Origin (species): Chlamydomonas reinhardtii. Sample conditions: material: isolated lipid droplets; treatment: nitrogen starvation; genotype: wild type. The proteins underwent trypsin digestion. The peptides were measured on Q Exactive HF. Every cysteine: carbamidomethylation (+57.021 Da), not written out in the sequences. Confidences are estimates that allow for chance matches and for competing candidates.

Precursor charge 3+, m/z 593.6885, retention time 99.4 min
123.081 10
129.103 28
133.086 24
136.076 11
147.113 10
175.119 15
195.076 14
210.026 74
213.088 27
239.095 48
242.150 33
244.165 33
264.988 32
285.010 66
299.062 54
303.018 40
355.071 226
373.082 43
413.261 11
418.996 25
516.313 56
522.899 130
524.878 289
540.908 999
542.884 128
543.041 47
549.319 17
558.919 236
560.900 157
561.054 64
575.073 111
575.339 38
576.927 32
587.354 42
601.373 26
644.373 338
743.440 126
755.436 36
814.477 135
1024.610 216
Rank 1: IQLGAKGSPLAVGAEIVR
Estimated probability: 90%
Precursor error: +1.3 ppm
Bonds covered: 8 of 17
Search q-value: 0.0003
Protein match: Mitochondrial substrate carrier protein (CHLRE_16g672650v5, A0A2K3CVN0)
Location: 17-34
Neutral mass: 1778.044 Da
Order not fixed by the main ion series: I1-Q2, L3-S8, P9-L10, E15-V17
Ion assignments:
| m/z | ion |
|---|---|
| 644.373 | y6 |
| 1024.610 | y10 |
| 814.477 | y8 |
| 743.440 | y7 |
| 516.313 | y4 |
| 587.354 | y5 |
| 755.436 | b8 |
| 242.150 | b2 |
| 175.119 | y1 |